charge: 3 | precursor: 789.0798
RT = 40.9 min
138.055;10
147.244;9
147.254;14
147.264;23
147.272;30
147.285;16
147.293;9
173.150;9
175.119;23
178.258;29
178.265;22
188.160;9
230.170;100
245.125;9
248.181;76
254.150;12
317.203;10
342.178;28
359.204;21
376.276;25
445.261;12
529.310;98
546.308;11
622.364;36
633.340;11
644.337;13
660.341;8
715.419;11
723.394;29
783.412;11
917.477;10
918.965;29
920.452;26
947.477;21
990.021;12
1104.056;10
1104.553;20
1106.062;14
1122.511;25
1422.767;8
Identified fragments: 175.119 y1 +R, 359.204 y3 +PS, 529.310 y5 +GI, 644.337 y6 +D, 622.364 y9(2+) +LK[TMT6plex]E, 723.394 y11(2+) +SD, 317.203 b1 +[TMT6plex]-S, 445.261 b2 +Q, 546.308 b3 +T, 633.340 b4 +S, 920.452 b7 +TAD, 1122.511 b9 +SD, 918.965 b13(2+), 947.477 b14(2+) +G, 245.125 y2-NH3, 342.178 y3-NH3, 783.412 precursor-NH3(3+), 715.419 internal-DLK[TMT6plex]E, 230.170 intact tag
Candidate: [TMT6plex]-SQTSTADSDLK[TMT6plex]EDGIPSR (confidence 99%)
Elemental formula: C92[13C]8H167N25[15N]2O38
Precursor error: +0.1 ppm
Precursor neutral mass: 2364.218 Da
Order not fixed by the main ion series: T5-D7, S8-D9, L10-E12, P16-S17

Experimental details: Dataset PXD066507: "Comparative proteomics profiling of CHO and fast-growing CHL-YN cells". The sample is from Cricetulus griseus. Recorded for this sample: tmt channels: CHO-K1-IgG cells, CHL-YN-IgG cells, lung tissue (triplicates); fraction: 12. Digest: trypsin. Instrument: Orbitrap Fusion Lumos (fragmentation by HCD).